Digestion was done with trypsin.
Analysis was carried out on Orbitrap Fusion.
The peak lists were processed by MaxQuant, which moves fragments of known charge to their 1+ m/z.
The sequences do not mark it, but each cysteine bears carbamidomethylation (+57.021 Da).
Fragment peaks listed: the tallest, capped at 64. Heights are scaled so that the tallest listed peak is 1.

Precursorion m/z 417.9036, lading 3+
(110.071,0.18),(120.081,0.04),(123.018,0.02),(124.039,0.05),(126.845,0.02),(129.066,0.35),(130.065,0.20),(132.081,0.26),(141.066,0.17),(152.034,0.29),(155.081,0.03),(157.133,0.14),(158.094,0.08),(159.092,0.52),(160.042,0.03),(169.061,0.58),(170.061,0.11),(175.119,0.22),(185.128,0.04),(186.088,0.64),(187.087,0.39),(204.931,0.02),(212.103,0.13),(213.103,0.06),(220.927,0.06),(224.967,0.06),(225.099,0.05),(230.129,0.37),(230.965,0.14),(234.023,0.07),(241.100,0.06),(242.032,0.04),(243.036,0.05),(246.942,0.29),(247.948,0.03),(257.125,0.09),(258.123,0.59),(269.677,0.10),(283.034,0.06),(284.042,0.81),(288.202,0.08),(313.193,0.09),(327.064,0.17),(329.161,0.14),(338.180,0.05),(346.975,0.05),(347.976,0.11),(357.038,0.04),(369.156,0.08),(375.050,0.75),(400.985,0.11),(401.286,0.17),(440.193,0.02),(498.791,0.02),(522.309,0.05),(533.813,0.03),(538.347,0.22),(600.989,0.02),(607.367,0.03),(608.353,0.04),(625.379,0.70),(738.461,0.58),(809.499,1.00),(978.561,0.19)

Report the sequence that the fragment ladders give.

Neutral precursor mass: 1250.689 Da, from m/z 417.9036 at charge 3+.

y series, read from the C-terminus, beginning at water plus a proton (19.018):
y1 175.119: +156.101 = R
y2 288.202: +113.083 = L/I
y3 401.286: +113.084 = L/I
y4 538.347: +137.061 = H
y5 625.379: +87.032 = S
y6 738.461: +113.082 = L/I
y7 809.499: +71.038 = A
From the last y ion to the intact peptide (MH+): 442.20 = a gap that this step does not resolve

b fragments, read from the N-terminus, starting with one proton (1.007):
b2 186.088: +185.081 = perhaps A + N, or G + Q (order unknown)
b3 257.125: +71.037 = A

b 257.125 plus y 809.499 differs from the neutral mass plus two protons by 186.08 = W

These singly charged ions give only part of the sequence: (185.081 Da)AWALSHLLR. L stands for leucine or isoleucine, which have the same mass.

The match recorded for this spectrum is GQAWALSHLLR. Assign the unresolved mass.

Gap 185.081 -> GQ (185.080)
Whole peptide: calculated 1250.688 Da, measured 1250.689.

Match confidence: very strong, 99%
Peak labels: 809.499 -> y7 | 625.379 -> y5 | 186.088 -> b2 | 258.123 -> internal AW | 169.061 -> b2-NH3 | 738.461 -> y6 | 159.092 -> imm W | 230.129 -> internal AW-CO | 175.119 -> y1 | 538.347 -> y4 | 978.561 -> y8-NH3 | 110.071 -> imm H | 401.286 -> y3 | 329.161 -> internal AWA | 157.133 -> internal AL-CO | 269.677 -> y4++ | 257.125 -> b3 | 313.193 -> y5++ | 288.202 -> y2 | 158.094 -> a2 | 338.180 -> internal LSH | 225.099 -> internal SH | 185.128 -> internal AL | 608.353 -> y5-NH3 | 607.367 -> y5-H2O | 533.813 -> y9++